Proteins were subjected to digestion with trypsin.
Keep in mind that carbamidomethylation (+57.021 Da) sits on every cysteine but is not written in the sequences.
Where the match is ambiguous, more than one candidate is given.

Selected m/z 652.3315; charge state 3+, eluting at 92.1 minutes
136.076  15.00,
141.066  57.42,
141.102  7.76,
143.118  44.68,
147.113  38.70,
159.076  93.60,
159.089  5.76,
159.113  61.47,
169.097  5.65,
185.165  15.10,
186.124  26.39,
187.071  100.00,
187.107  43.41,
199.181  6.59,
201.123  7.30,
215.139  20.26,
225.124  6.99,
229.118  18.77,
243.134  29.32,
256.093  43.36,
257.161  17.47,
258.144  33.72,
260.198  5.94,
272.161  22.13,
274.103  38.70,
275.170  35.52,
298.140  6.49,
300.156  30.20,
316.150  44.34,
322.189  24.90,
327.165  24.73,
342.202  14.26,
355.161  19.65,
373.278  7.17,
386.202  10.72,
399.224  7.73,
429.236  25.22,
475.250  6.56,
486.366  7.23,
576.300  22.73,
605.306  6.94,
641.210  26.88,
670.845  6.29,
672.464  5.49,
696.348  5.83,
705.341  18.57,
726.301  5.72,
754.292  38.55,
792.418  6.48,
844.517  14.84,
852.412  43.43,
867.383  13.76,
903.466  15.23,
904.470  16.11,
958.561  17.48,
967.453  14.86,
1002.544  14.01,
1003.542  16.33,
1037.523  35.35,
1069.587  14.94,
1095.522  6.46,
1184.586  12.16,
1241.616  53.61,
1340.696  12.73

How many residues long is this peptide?
18 amino acid residues.

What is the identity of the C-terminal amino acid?
K, that is, lysine.

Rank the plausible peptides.
GESVELVGFGKFETAEQK (confident, 99%)

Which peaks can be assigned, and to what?
147.113 y1; 275.170 y2; 475.250 y4; 576.300 y5; 705.341 y6; 852.412 y7; 1037.523 y9; 1184.586 y10; 1241.616 y11; 1340.696 y12; 670.845 y12++; 187.071 b2; 274.103 b3; 257.161 y2-H2O; 258.144 y2-NH3; 386.202 y3-H2O; 256.093 b3-H2O; 355.161 b4-H2O; 696.348 b7-H2O; 159.076 a2; 159.113 SV-CO internal; 169.097 SV-H2O internal; 186.124 GK internal; 187.107 SV internal; 201.123 VE-CO internal; 215.139 EL-CO internal; 225.124 EL-H2O internal; 229.118 VE internal; 243.134 EL internal; 298.140 ESV-H2O internal; 316.150 ESV internal; 342.202 VEL internal; 399.224 ELVG internal; 429.236 SVEL internal
Another precursor seems to contribute: DCHNNLLQNGDSVILIK, 3+, precursor 651.67. Ions: 260.198 y2; 373.278 y3; 486.366 y4; 641.210 b5; 672.464 y6; 754.292 b6; 844.517 y8; 867.383 b7; 958.561 y9